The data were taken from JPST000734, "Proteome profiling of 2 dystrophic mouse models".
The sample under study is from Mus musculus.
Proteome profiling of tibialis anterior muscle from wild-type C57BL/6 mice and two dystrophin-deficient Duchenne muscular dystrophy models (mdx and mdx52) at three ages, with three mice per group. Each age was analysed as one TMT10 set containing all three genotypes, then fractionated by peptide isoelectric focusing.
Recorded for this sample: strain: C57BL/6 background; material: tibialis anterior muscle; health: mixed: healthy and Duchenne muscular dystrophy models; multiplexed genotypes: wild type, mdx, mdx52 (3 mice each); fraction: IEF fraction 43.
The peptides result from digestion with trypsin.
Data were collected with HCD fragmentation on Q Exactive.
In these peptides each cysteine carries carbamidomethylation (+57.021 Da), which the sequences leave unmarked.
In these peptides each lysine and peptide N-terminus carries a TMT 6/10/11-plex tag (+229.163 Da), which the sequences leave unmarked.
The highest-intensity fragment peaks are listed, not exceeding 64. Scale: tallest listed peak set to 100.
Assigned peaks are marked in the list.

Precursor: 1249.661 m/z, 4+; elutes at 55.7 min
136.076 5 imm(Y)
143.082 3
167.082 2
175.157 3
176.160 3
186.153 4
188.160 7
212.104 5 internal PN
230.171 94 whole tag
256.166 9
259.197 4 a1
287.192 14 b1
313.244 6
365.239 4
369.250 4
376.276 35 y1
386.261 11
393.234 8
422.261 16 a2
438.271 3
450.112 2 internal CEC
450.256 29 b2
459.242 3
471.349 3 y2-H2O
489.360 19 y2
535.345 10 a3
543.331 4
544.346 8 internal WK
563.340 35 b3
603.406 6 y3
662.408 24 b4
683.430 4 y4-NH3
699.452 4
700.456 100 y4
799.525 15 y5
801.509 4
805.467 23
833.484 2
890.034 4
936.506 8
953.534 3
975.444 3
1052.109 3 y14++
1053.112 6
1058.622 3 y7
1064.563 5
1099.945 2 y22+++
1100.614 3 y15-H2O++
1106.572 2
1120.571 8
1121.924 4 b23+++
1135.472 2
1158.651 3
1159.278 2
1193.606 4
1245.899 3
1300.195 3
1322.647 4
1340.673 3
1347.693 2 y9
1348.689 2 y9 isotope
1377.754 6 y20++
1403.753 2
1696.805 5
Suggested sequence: GYIVEM[+15.9949]QEEGTTDWKPVNEPDKLLTACECVVPNLK
Confidence: very likely, 90%
Formula: C209[13C]16H360N48[15N]4O68S3; Calculated monoisotopic mass: 4994.5891 Da; Matched intensity: 72%; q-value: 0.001; Source protein: Titin (Ttn, A2ASS6); Residues: 17527-17561; Species: Mus musculus; Residues whose order the peaks leave open: E5-D13, W14-K15, P16-D21, K22-L23, L24-A26, C27-E28, C29-V30